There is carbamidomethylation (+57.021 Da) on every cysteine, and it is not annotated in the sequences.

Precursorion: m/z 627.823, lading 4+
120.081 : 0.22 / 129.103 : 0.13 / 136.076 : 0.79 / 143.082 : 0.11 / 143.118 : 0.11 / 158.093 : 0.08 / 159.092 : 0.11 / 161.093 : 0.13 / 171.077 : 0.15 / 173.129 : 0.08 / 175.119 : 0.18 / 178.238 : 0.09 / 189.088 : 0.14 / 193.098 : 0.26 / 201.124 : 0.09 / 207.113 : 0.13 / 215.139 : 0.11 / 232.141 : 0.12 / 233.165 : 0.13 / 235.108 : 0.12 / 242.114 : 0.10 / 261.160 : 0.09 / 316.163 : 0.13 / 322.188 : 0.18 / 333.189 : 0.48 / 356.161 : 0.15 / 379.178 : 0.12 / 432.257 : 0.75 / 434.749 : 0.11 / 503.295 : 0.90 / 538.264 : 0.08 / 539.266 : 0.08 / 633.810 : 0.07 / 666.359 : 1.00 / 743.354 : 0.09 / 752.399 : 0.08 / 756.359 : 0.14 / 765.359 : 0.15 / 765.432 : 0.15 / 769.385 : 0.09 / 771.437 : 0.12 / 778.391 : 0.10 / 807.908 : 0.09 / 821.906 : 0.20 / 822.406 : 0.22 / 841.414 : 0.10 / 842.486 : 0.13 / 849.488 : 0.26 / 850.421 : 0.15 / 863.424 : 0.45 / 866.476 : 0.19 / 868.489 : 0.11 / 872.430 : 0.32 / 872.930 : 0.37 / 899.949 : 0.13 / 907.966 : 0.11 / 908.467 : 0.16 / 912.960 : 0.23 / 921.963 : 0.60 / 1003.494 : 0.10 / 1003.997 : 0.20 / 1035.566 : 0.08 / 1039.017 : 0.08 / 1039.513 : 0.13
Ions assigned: 175.12: y1 +R, 232.14: y2 +G, 333.19: y3 +T, 432.26: y4 +V, 503.30: y5 +A, 666.36: y6 +Y, 765.43: y7 +V, 866.48: y8 +T, 189.09: b2 +ST, 765.36: b15^2+, 821.91: b16^2+ +I, 872.43: b17^2+ +T, 921.96: b18^2+ +V, 1003.49: b19^2+ +Y, 1039.02: b20^2+ +A, 158.09: y1-NH3, 316.16: y3-NH3, 171.08: b2-H2O, 242.11: b3-H2O, 756.36: b15-H2O^2+, 863.42: b17-H2O^2+, 912.96: b18-H2O^2+, 161.09: a2, 173.13: int(IS-CO), 201.12: int(IS), 207.11: int(YA-CO), 215.14: int(TI), 235.11: int(YA), 136.08: imm(Y), 822.41: b16^2+ isotope, 872.93: b17^2+ isotope, 1004.00: b19^2+ isotope, 1039.51: b20^2+ isotope
Call: STATISGLKPGVDYTITVYAVTGR with a calcium ion in place of two protons (+37.947 Da) (unlocalised) [40%] or something else [60%]
Measured neutral mass: 2507.263 Da

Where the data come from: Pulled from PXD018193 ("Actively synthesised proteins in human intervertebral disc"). The specimen is from Homo sapiens. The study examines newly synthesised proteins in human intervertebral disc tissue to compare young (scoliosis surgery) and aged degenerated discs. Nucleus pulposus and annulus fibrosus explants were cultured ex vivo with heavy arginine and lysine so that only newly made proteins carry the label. Peptides were generated by digestion with trypsin. Instrument = Orbitrap Fusion Lumos; fragmentation = HCD.